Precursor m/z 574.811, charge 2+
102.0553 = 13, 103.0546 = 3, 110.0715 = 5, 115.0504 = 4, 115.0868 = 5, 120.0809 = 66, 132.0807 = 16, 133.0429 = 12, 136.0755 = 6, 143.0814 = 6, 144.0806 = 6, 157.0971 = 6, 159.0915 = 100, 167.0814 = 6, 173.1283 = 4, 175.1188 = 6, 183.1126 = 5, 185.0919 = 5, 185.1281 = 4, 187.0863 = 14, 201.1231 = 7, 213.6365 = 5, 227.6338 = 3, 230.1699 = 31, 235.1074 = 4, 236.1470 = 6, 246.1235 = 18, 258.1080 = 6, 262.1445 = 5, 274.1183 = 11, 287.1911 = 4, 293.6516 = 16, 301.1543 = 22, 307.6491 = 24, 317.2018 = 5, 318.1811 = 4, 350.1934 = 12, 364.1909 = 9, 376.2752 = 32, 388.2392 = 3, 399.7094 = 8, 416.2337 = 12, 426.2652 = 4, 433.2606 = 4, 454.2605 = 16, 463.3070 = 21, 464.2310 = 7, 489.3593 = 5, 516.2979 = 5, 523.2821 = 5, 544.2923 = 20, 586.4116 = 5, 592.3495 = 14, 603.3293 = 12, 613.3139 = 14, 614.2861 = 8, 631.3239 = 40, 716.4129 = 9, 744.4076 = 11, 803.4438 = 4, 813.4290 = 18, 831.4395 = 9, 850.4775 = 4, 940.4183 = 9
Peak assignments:
318.1811: y2 +WL
287.1911: b1 +(+229.16)-G
416.2337: b2 +E
544.2923: b3 +Q
631.3239: b4 +S
744.4076: b5 +I
831.4395: b6 +S
613.3139: b4-H2O
813.4290: b6-H2O
388.2392: a2
516.2979: a3
603.3293: a4
716.4129: a5
803.4438: a6
102.0553: immonium E
159.0915: immonium W
230.1699: tag ion
Potential peptides: {"(+229.16)-GEQSISWL": 0.98}
Modified residues: a TMT 6/10/11-plex tag on the N-terminus; Chemical formula: C49[13C]4H82N11[15N]O16; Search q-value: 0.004; Peptide ends: one end was not made by the enzyme; Residues the ladder does not order: W7-L8

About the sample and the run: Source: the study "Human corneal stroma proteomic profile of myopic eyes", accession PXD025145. The sample was prepared from Homo sapiens. Digest: trypsin. Recorded with HCD fragmentation (instrument: Q Exactive).